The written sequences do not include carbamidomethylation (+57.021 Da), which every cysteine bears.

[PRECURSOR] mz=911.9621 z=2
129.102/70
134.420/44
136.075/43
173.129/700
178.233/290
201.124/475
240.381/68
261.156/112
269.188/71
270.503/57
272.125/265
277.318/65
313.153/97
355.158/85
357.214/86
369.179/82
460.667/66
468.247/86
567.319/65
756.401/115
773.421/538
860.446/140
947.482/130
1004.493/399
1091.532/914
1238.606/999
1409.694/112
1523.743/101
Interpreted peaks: 261.156 is y2; 773.421 is y7; 860.446 is y8; 947.482 is y9; 1004.493 is y10; 1091.532 is y11; 1238.606 is y12; 1523.743 is y15; 201.124 is b2; 129.102 is y1-H2O; 357.214 is y3-NH3; 756.401 is y7-NH3; 567.319 is b6-H2O; 173.129 is a2; 272.125 is int. VDG; 313.153 is int. PNT
Possible peptides: {"TVVDGLFSGSSPNTSLNK": 0.99}
Modifications: none
Formula: C78H127N21O29
Precursor error: -0.7 ppm
Cleavages seen: 9 of 17
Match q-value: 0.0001
Species: Trichoplusia ni
Observed mass: 1821.910 Da
Order taken from the database: T1-V2, D4-L6, P12-L16, N17-K18

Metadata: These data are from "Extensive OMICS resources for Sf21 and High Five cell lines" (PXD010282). The study's record names Spodoptera frugiperda and Trichoplusia ni. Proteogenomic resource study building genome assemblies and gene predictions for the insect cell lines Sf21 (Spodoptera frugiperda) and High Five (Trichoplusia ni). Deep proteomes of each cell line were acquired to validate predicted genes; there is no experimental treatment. Sample conditions: strain: High Five; material: cells; extract: tryptic peptides, high pH reversed-phase prefractionated; method: MaxQuant Andromeda peak list, HCD FTMS. The digesting enzyme was trypsin. Where isotope peaks gave a fragment's charge, it was converted to its singly charged m/z.